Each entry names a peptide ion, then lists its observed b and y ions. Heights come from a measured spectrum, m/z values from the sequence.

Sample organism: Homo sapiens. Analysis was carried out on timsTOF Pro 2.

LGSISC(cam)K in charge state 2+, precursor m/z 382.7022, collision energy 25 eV
Peak: 307.143, Intensity: 48 "y2"
Peak: 371.229, Intensity: 7 "b4"
Peak: 394.175, Intensity: 36 "y3"
Peak: 507.260, Intensity: 72 "y4"
Peak: 594.292, Intensity: 29 "y5"
Peak: 651.313, Intensity: 100 "y6"

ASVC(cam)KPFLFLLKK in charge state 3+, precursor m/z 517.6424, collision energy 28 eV
Peak: 501.376, Intensity: 71 "y4"
Peak: 546.270, Intensity: 78 "b5"
Peak: 567.376, Intensity: 64 "y9(2+)"
Peak: 647.391, Intensity: 79 "y10(2+)"
Peak: 648.444, Intensity: 55 "y5"
Peak: 696.925, Intensity: 76 "y11(2+)"
Peak: 702.907, Intensity: 97 "b12(2+)"
Peak: 740.441, Intensity: 100 "y12(2+)"
Peak: 761.528, Intensity: 57 "y6"
Peak: 1005.650, Intensity: 98 "y8"
Peak: 1276.712, Intensity: 32 "b11"

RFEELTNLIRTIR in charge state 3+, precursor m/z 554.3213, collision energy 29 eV
Peak: 389.251, Intensity: 55 "y3"
Peak: 493.809, Intensity: 74 "y8(2+)"
Peak: 550.351, Intensity: 69 "y9(2+)"
Peak: 558.806, Intensity: 100 "b9(2+)"
Peak: 562.262, Intensity: 79 "b4"
Peak: 614.872, Intensity: 41 "y10(2+)"
Peak: 675.346, Intensity: 46 "b5"
Peak: 743.922, Intensity: 75 "b12(2+)"
Peak: 752.928, Intensity: 71 "y12(2+)"
Peak: 771.520, Intensity: 36 "y6"
Peak: 776.394, Intensity: 38 "b6"
Peak: 890.437, Intensity: 84 "b7"
Peak: 986.611, Intensity: 54 "y8"
Peak: 1003.521, Intensity: 43 "b8"

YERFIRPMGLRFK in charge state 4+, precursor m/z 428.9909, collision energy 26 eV
Peak: 293.113, Intensity: 59 "b2"
Peak: 424.744, Intensity: 100 "y7(2+)"
Peak: 433.238, Intensity: 51 "b6(2+)"
Peak: 481.764, Intensity: 84 "b7(2+)"
Peak: 502.795, Intensity: 58 "y8(2+)"
Peak: 559.337, Intensity: 88 "y9(2+)"
Peak: 563.366, Intensity: 19 "y4"
Peak: 575.795, Intensity: 58 "b9(2+)"
Peak: 596.283, Intensity: 39 "b4"
Peak: 620.388, Intensity: 48 "y5"
Peak: 632.337, Intensity: 55 "b10(2+)"
Peak: 632.871, Intensity: 59 "y10(2+)"
Peak: 751.428, Intensity: 28 "y6"
Peak: 848.481, Intensity: 54 "y7"

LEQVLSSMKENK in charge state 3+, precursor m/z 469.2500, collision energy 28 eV
Peak: 243.134, Intensity: 100 "b2"
Peak: 261.156, Intensity: 67 "y2"
Peak: 371.193, Intensity: 28 "b3"
Peak: 390.198, Intensity: 12 "y3"
Peak: 412.203, Intensity: 81 "y7(2+)"
Peak: 468.745, Intensity: 74 "y8(2+)"
Peak: 470.261, Intensity: 27 "b4"
Peak: 518.279, Intensity: 69 "y9(2+)"
Peak: 518.293, Intensity: 55 "y4"
Peak: 573.297, Intensity: 69 "b10(2+)"
Peak: 582.308, Intensity: 50 "y10(2+)"
Peak: 646.829, Intensity: 44 "y11(2+)"
Peak: 649.334, Intensity: 56 "y5"
Peak: 736.366, Intensity: 25 "y6"
Peak: 823.398, Intensity: 72 "y7"
Peak: 936.482, Intensity: 44 "y8"
Peak: 1035.550, Intensity: 49 "y9"

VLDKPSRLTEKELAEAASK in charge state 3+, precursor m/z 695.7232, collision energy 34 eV
Peak: 376.219, Intensity: 24 "y4"
Peak: 456.282, Intensity: 54 "b4"
Peak: 538.285, Intensity: 44 "y10(2+)"
Peak: 576.299, Intensity: 93 "y6"
Peak: 634.372, Intensity: 23 "b11(2+)"
Peak: 640.366, Intensity: 100 "b6"
Peak: 689.383, Intensity: 56 "y7"
Peak: 698.893, Intensity: 42 "b12(2+)"
Peak: 766.918, Intensity: 19 "y14(2+)"
Peak: 815.444, Intensity: 93 "y15(2+)"
Peak: 818.425, Intensity: 64 "y8"
Peak: 855.475, Intensity: 85 "b15(2+)"
Peak: 879.491, Intensity: 68 "y16(2+)"
Peak: 890.994, Intensity: 82 "b16(2+)"
Peak: 926.512, Intensity: 67 "b17(2+)"
Peak: 937.005, Intensity: 47 "y17(2+)"
Peak: 946.520, Intensity: 55 "y9"
Peak: 970.028, Intensity: 66 "b18(2+)"
Peak: 1075.563, Intensity: 47 "y10"

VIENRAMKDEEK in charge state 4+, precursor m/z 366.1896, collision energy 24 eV
Peak: 503.753, Intensity: 84 "y8(2+)"
Peak: 520.225, Intensity: 36 "y4"
Peak: 625.296, Intensity: 100 "y10(2+)"
Peak: 648.320, Intensity: 50 "y5"
Peak: 779.360, Intensity: 34 "y6"
Peak: 850.398, Intensity: 36 "y7"

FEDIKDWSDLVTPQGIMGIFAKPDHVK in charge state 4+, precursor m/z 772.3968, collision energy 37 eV
Peak: 277.118, Intensity: 60 "b2"
Peak: 556.317, Intensity: 60 "y10(2+)"
Peak: 568.748, Intensity: 32 "b9(2+)"
Peak: 621.837, Intensity: 73 "y11(2+)"
Peak: 723.415, Intensity: 60 "y6"
Peak: 725.348, Intensity: 55 "b12(2+)"
Peak: 748.351, Intensity: 62 "b6"
Peak: 770.919, Intensity: 62 "y14(2+)"
Peak: 773.875, Intensity: 45 "b13(2+)"
Peak: 819.445, Intensity: 82 "y15(2+)"
Peak: 919.503, Intensity: 100 "y17(2+)"
Peak: 1111.626, Intensity: 48 "y10"
Peak: 1136.490, Intensity: 55 "b9"
Peak: 1182.583, Intensity: 28 "b21(2+)"
Peak: 1242.666, Intensity: 50 "y11"
Peak: 1249.573, Intensity: 33 "b10"
Peak: 1355.750, Intensity: 76 "y12"
Peak: 1412.772, Intensity: 26 "y13"

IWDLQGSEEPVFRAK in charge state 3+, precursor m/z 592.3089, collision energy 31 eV
Peak: 218.150, Intensity: 67 "y2"
Peak: 359.224, Intensity: 75 "y6(2+)"
Peak: 374.251, Intensity: 77 "y3"
Peak: 415.198, Intensity: 100 "b3"
Peak: 521.319, Intensity: 57 "y4"
Peak: 528.282, Intensity: 40 "b4"
Peak: 560.293, Intensity: 54 "y10(2+)"
Peak: 620.388, Intensity: 55 "y5"
Peak: 624.323, Intensity: 67 "y11(2+)"
Peak: 680.865, Intensity: 75 "y12(2+)"
Peak: 717.441, Intensity: 55 "y6"
Peak: 738.378, Intensity: 79 "y13(2+)"
Peak: 831.418, Intensity: 57 "y14(2+)"
Peak: 846.483, Intensity: 31 "y7"
Peak: 975.526, Intensity: 90 "y8"
Peak: 1058.479, Intensity: 41 "b9"
Peak: 1062.558, Intensity: 15 "y9"
Peak: 1119.579, Intensity: 54 "y10"
Peak: 1360.722, Intensity: 29 "y12"

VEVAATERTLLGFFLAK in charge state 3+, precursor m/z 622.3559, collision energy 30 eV
Peak: 229.118, Intensity: 100 "b2"
Peak: 399.224, Intensity: 29 "b4"
Peak: 470.261, Intensity: 41 "b5"
Peak: 478.302, Intensity: 17 "y4"
Peak: 479.254, Intensity: 35 "b9(2+)"
Peak: 583.358, Intensity: 31 "y10(2+)"
Peak: 620.848, Intensity: 40 "b12(2+)"
Peak: 625.371, Intensity: 29 "y5"
Peak: 647.880, Intensity: 38 "y11(2+)"
Peak: 682.392, Intensity: 38 "y6"
Peak: 698.403, Intensity: 56 "y12(2+)"
Peak: 733.922, Intensity: 40 "y13(2+)"
Peak: 769.440, Intensity: 44 "y14(2+)"
Peak: 795.476, Intensity: 20 "y7"
Peak: 818.975, Intensity: 34 "y15(2+)"
Peak: 883.496, Intensity: 36 "y16(2+)"
Peak: 957.500, Intensity: 14 "b9"
Peak: 1070.584, Intensity: 31 "b10"

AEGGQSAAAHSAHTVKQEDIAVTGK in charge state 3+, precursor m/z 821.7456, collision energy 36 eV
Peak: 305.182, Intensity: 100 "y3"
Peak: 475.287, Intensity: 27 "y5"
Peak: 530.221, Intensity: 58 "b6"
Peak: 588.372, Intensity: 42 "y6"
Peak: 743.332, Intensity: 48 "b9"
Peak: 792.423, Intensity: 75 "y15(2+)"
Peak: 860.952, Intensity: 24 "y16(2+)"
Peak: 896.471, Intensity: 68 "y17(2+)"
Peak: 931.990, Intensity: 94 "y18(2+)"
Peak: 1080.027, Intensity: 99 "b22(2+)"

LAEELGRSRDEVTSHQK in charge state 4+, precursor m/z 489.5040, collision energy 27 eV
Peak: 275.171, Intensity: 90 "y2"
Peak: 412.230, Intensity: 52 "y3"
Peak: 499.262, Intensity: 68 "y4"
Peak: 550.278, Intensity: 24 "y9(2+)"
Peak: 671.845, Intensity: 74 "y11(2+)"
Peak: 772.389, Intensity: 100 "b14(2+)"
Peak: 828.421, Intensity: 88 "y7"